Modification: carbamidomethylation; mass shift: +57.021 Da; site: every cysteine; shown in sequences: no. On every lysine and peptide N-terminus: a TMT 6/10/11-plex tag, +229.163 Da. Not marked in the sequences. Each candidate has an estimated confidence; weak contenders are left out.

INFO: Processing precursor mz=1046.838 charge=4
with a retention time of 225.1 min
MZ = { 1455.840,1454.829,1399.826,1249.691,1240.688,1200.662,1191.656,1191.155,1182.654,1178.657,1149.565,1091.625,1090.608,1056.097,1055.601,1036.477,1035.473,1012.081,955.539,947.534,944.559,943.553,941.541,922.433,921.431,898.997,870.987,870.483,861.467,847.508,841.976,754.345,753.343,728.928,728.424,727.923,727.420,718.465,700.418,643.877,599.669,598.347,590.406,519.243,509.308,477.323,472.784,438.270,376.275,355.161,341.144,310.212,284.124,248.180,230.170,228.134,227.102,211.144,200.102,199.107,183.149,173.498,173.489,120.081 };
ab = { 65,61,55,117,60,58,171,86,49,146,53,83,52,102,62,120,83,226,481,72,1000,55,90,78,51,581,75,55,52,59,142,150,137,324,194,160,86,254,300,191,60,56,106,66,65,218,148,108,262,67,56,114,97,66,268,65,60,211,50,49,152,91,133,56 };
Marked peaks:
376.275: y1 +K
477.323: y2 +T
590.406: y3 +L
718.465: y5 +GA
847.508: y6 +E
944.559: y7 +P
472.784: y7^2
1091.625: y8 +F
1178.657: y9 +S
1249.691: y10 +A
643.877: b7^2
1399.826: b8 +I
700.418: b8^2
728.928: b9^2 +G
841.976: b11^2 +PE
870.483: b12^2 +G
898.997: b13^2 +G
955.539: b14^2 +I
1012.081: b15^2 +L
1055.601: b16^2 +S
1090.608: b17-17^2
1191.155: b19-18^2
1191.656: b19-17^2
1240.688: b20-18^2
183.149: int. PL-28
199.107: int. PE-28
200.102: int. QA
211.144: int. PL
227.102: int. PE
228.134: int. VQ
284.124: int. GPE
310.212: int. VPL
341.144: int. GPEG
355.161: int. PEGA
438.270: int. PLVQ
509.308: int. PLVQA
120.081: imm(F)
230.170: tag ion
870.987: b12^2 iso1
1056.097: b16^2 iso1
Putative peptide: IKQESNQIGPEGGILSSTTVPLVQASFPEGALTK, probability 99%
Modifications: only the fixed ones; Measured neutral mass: 4183.323 Da; Order not shown by the fragments: I1-Q7, P10-E11, S17-Q24, G30-A31

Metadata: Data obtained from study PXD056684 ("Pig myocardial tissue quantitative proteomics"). The material is from Sus scrofa domesticus. Sample details: strain: Large White; material: myocardial tissue. Proteolysis was carried out with trypsin. Acquisition: HCD on Orbitrap Fusion.